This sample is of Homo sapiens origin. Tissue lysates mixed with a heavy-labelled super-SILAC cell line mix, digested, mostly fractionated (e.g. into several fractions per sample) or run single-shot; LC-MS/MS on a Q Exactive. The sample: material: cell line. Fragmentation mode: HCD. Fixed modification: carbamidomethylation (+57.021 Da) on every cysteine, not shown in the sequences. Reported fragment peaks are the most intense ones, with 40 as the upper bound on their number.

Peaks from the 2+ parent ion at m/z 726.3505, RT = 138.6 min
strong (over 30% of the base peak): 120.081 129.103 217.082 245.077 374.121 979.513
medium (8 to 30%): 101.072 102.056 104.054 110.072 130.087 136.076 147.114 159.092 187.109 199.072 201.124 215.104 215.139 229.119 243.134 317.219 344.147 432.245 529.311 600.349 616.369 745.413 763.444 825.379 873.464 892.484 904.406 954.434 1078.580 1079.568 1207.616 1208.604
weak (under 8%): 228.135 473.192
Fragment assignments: {"y1 +K": 147.114, "y3 +GL": 317.219, "y4 +D": 432.245, "y6 +AL": 616.369, "y7 +F": 763.444, "y8 +E": 892.484, "y9 +S": 979.513, "y10 +V": 1078.580, "y11 +E": 1207.616, "b2 +DE": 245.077, "b3 +E": 374.121, "b4 +V": 473.192, "y1-H2O": 129.103, "y1-NH3": 130.087, "a2": 217.082, "int VS": 187.109, "int EV-CO": 201.124, "int EV": 229.119, "imm E": 102.056, "imm F": 120.081}
Match: DEEVSEFALDGLK, 99%
Modified residues: none
Formula: C63H98N14O25
Mass error: +2.5 ppm